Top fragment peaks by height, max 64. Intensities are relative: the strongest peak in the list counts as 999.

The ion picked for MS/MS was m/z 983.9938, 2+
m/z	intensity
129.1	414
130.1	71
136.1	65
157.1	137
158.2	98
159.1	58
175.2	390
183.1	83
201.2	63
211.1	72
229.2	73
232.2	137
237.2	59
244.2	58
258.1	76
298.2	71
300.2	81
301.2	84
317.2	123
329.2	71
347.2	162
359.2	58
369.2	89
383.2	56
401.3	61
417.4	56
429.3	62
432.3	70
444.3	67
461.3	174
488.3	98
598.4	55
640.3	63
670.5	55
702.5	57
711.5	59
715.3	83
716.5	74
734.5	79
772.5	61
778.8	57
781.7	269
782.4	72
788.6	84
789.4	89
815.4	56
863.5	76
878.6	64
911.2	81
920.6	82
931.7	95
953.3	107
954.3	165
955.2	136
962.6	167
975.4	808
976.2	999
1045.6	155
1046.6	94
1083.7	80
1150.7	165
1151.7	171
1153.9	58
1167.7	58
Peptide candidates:
1. RPYAPFMTSTLQQEAAR [good, 90%]
Calculated monoisotopic mass: 1965.9731 Da; Mass error: -0.0 ppm; Share of listed intensity explained: 33%; Bond coverage: 7 of 16; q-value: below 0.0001; From protein: DNA topoisomerase 1 (topA, A0R5D9); Species: Mycolicibacterium smegmatis; Residues the ladder does not order: R1-Y3, P5-M7, T8-T10, Q12-E14
Identified fragments: 129.1 -> a1+, 136.1 -> immonium Y, 157.1 -> y1-H2O+, 175.2 -> y1+, 229.2 -> y2-NH3+, 237.2 -> b2-NH3+, 300.2 -> y3-NH3+, 317.2 -> y3+, 417.4 -> b3+, 429.3 -> y4-NH3+, 488.3 -> b4+, 702.5 -> y6+, 715.3 -> b6-NH3+, 815.4 -> y7+, 863.5 -> b7+, 975.4 -> p-H2O++

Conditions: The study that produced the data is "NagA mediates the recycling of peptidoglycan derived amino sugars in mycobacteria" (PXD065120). This one is from Mycolicibacterium smegmatis. The sample: material: whole cells; medium: Middlebrook 7H9; time: mid-exponential phase (OD600 0.8); genotype: wild type. The digest was prepared with trypsin. Instrument = Orbitrap Fusion. Fragments were measured at unit resolution, so match them within 0.5 m/z.